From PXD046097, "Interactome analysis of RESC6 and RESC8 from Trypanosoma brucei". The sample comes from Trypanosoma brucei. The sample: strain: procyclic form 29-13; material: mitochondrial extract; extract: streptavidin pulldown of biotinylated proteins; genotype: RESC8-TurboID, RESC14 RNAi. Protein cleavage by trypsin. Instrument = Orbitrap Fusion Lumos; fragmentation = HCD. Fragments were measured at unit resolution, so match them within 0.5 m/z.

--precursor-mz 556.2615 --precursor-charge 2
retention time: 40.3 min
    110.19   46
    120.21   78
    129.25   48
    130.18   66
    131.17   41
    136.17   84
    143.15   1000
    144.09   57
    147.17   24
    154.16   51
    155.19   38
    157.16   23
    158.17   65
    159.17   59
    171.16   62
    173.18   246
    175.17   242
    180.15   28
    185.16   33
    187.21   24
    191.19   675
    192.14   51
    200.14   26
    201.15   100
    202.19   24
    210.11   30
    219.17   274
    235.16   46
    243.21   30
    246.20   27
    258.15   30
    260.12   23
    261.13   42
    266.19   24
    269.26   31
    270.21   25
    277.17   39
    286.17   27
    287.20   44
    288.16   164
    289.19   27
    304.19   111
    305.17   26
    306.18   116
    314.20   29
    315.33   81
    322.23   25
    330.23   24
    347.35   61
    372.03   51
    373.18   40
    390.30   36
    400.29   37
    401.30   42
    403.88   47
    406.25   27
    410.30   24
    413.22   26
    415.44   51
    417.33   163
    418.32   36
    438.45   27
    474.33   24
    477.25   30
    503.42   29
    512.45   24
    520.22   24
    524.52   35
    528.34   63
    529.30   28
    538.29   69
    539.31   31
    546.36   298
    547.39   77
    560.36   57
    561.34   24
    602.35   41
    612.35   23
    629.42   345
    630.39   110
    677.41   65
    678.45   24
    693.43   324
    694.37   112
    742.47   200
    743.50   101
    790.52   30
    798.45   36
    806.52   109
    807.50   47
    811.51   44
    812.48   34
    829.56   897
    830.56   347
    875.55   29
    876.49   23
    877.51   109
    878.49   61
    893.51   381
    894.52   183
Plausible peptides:
1. SMSLM[Oxidation]EIER	very strong
Modifications: oxidation on M5 | Formula: C44H78N12O17S2 | Error: +3.2 ppm | Backbone bonds with an ion: 7 of 8 | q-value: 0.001 | Neutral mass: 1110.508 Da
Ion assignments:
mz,ion
191.19,a2
893.51,y7
693.43,y5
546.36,y4
219.17,b2
175.17,y1
894.52,y7 isotope
288.16,b3-H2O
417.33,y3
306.18,b3
694.37,y5 isotope
304.19,y2
806.52,y6
201.15,b2-H2O
158.17,y1-NH3
677.41,b6-H2O
528.34,y4-H2O
807.50,y6 isotope
287.20,y2-NH3
401.30,b4-H2O
400.29,y3-NH3
418.32,y3 isotope
286.17,y2-H2O
678.45,b6-H2O isotope
157.16,y1-H2O